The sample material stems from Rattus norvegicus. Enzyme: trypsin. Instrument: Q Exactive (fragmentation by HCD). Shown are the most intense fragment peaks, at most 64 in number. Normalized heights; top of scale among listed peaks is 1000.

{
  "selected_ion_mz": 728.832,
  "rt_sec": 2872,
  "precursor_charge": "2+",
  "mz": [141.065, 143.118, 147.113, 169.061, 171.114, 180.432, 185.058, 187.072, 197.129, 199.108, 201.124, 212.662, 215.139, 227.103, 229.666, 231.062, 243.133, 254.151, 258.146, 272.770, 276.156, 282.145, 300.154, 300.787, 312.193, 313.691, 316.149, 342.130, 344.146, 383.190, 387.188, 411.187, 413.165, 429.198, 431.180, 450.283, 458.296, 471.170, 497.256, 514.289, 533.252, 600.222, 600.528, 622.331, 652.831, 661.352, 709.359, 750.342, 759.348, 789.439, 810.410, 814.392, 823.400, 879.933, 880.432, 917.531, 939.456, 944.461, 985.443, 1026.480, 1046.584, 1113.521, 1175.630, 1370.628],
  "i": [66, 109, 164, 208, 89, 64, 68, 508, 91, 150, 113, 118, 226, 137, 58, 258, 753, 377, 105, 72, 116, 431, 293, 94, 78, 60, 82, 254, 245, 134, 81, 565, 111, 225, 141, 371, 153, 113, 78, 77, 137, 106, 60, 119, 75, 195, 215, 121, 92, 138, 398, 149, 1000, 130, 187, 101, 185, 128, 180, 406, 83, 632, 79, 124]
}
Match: DDISSETSGDFRK
Confidence: firm
Modified residues: none
Theoretical neutral mass: 1455.6478 Da
Matched intensity: 27%
Cleavages seen: 9 of 12
Protein match: Annexin A3 (Anxa3, P14669)
Location: 143-155
Species: Rattus norvegicus
Observed mass: 1455.649 Da
Residues whose order the peaks leave open: G9-D10, F11-R12
Fragment ions:
147.113 y_1
450.283 y_3
622.331 y_5
709.359 y_6
810.410 y_7
939.456 y_8
1026.480 y_9
1113.521 y_10
231.062 b_2
344.146 b_3
431.180 b_4
413.165 b_4-H2O
316.149 a_3